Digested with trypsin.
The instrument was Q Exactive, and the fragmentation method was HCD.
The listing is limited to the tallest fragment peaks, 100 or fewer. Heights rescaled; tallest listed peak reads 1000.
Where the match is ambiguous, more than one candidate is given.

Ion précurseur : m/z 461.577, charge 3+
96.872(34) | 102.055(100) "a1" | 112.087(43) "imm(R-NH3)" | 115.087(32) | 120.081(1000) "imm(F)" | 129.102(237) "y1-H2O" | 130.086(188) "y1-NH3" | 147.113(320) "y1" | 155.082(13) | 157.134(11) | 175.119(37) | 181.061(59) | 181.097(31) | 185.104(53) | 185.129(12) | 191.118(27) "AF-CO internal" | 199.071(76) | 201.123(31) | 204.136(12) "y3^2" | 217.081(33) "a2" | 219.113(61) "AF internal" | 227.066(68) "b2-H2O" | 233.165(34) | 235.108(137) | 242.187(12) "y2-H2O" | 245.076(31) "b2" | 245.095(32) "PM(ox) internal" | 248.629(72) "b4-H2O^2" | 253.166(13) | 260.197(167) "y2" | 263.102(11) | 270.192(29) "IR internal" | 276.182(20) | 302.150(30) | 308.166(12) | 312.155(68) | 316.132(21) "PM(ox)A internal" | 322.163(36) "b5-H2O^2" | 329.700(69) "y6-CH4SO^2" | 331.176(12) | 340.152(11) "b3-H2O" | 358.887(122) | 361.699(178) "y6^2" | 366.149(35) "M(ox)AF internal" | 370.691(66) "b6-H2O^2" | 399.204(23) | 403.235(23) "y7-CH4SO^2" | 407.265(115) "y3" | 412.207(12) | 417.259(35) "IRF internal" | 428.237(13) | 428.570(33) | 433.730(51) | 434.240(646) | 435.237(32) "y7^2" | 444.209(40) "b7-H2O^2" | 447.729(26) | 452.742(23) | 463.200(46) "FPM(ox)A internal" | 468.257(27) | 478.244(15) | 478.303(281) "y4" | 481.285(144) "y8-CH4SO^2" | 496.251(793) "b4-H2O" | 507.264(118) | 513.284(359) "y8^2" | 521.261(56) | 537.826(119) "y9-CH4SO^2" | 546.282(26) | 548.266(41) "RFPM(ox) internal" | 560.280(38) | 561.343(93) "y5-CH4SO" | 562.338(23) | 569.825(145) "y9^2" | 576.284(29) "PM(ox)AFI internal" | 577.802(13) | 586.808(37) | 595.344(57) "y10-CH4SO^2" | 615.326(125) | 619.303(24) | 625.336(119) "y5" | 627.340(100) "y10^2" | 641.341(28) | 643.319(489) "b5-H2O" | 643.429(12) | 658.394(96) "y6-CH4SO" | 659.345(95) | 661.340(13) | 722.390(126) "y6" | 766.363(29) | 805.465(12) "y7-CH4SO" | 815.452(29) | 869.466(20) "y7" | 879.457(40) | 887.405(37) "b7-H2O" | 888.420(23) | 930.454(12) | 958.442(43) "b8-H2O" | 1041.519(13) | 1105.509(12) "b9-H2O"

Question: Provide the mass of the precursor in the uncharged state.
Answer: 1381.709 Da, obtained as 3 × (m/z − 1.00728).

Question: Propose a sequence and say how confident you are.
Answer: {"EDIRFPM(ox)AFIK": "99%"}

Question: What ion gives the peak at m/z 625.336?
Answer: Ion: y5. m/z: 625.336. Corresponds to the last 5 residues (MAFIK), charge 1+.

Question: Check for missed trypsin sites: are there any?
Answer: Missed cleavage count: 1; located after R4.

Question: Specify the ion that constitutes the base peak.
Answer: The m/z 120.081 peak is imm(F), meaning the immonium ion of phenylalanine.